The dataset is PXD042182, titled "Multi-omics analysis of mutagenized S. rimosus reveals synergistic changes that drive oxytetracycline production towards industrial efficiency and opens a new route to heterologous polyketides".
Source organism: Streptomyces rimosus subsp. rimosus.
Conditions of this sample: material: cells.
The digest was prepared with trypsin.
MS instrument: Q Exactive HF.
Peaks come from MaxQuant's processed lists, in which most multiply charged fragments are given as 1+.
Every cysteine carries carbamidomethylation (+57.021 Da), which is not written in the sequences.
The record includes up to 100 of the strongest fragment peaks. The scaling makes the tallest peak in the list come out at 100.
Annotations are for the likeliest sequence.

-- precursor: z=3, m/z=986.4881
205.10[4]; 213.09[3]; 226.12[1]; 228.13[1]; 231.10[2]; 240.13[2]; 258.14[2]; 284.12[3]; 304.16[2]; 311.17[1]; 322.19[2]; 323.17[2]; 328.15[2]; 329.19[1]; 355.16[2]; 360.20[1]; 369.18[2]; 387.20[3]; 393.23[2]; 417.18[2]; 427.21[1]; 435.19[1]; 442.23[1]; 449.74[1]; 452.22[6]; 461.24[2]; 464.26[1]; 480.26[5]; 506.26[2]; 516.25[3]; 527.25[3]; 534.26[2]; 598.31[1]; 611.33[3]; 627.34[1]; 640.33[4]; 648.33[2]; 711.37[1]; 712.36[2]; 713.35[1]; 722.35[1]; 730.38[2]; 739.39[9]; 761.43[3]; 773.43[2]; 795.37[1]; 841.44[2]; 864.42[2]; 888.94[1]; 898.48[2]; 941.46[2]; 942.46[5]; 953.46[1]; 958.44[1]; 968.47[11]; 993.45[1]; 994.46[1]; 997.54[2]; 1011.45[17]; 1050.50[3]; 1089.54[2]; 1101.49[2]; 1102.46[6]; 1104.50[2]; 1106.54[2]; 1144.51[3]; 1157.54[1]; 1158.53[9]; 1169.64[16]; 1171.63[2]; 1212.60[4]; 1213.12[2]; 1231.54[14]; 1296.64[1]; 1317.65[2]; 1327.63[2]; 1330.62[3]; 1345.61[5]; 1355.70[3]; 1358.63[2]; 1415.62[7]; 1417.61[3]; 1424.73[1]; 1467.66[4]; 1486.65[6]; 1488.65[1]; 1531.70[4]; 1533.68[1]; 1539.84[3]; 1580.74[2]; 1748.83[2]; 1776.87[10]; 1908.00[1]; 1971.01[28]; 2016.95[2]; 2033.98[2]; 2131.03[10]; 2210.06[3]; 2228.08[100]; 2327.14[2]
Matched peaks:
480.26 → y4
795.37 → y7
958.44 → y8
1144.51 → y9
1231.54 → y10
1330.62 → y11
1467.66 → y12
1580.74 → y13
1776.87 → y15
888.94 → y15^2+
953.46 → y16^2+
2033.98 → y17
2131.03 → y18
2228.08 → y19
2327.14 → y20
1212.60 → y21^2+
1327.63 → y23^2+
205.10 → b2
304.16 → b3
534.26 → b5
730.38 → b7
2016.95 → y17-NH3
2210.06 → y19-H2O
387.20 → b4-H2O
516.25 → b5-H2O
712.36 → b7-H2O
898.48 → b17-H2O^2+
213.09 → internal TE-H2O
226.12 → internal PQ
231.10 → internal TE
240.13 → internal GVT-H2O
258.14 → internal GVT
323.17 → internal PPQ
328.15 → internal TEP
355.16 → internal PQE
452.22 → internal PPQE
648.33 → internal PVPPQE
Top hit: FGVTEPVPPQEPVLHVSWYEADAYAR
Assignment confidence: 99%
Modified residues: none; Molecular formula: C138H197N33O40; Calculated monoisotopic mass: 2956.4396 Da; Precursor mass error: +1.0 ppm; Intensity explained: 50%; Backbone bonds with an ion: 17 of 25; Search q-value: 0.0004; Protein: Hercynine oxygenase (egtB, A0ABY3YUR8); Measured neutral mass: 2956.442 Da; Order not shown by the fragments: F1-G2, T4-E5, P12-V13, E20-D22, A23-R26